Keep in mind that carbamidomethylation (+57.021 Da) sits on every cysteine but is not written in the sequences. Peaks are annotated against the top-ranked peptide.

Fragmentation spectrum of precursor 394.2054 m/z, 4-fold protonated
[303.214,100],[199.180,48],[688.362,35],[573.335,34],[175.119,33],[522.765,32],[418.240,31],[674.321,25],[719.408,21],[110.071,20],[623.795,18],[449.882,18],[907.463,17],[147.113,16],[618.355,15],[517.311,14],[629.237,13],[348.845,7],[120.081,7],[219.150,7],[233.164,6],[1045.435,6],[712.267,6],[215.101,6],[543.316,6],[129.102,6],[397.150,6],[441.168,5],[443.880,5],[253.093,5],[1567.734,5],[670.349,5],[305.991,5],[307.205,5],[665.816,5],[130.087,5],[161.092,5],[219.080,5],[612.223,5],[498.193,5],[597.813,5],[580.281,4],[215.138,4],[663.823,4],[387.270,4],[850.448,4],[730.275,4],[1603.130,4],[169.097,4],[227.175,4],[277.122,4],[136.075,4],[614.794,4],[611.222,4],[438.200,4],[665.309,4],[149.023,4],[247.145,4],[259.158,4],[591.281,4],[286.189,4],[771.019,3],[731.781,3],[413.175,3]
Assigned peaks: y1 at 175.12, y2 at 303.21, y3 at 418.24, y4 at 517.31, y4 2+ at 259.16, y5 at 618.36, y6 at 719.41, y7 at 850.45, y8 at 907.46, y9 2+ at 522.77, y9 3+ at 348.85, y10 2+ at 580.28, y11 2+ at 623.80, y12 2+ at 674.32, y12 3+ at 449.88, b2 at 227.18, y2-NH3 at 286.19, y11-H2O 2+ at 614.79, y12-H2O 2+ at 665.31, y12-NH3 2+ at 665.82, a2 at 199.18, int VD at 215.10, int IT at 215.14, int DH at 253.09, imm(H) at 110.07
Sequence: IITSDHGMTTVDKR - 99%
Modified residues: none
Elemental formula: C65H112N20O23S
Calculated monoisotopic mass: 1572.7930 Da
Mass error: -0.3 ppm
Matched intensity: 63%
Cleavages seen: 12 of 13
From protein: Ectonucleotide pyrophosphatase/phosphodiesterase family member 7 (ENPP7, Q6UWV6)
Residues: 242-255
Residues the ladder does not order: none

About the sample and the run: Organism of origin: Homo sapiens. Fragmentation mode: HCD.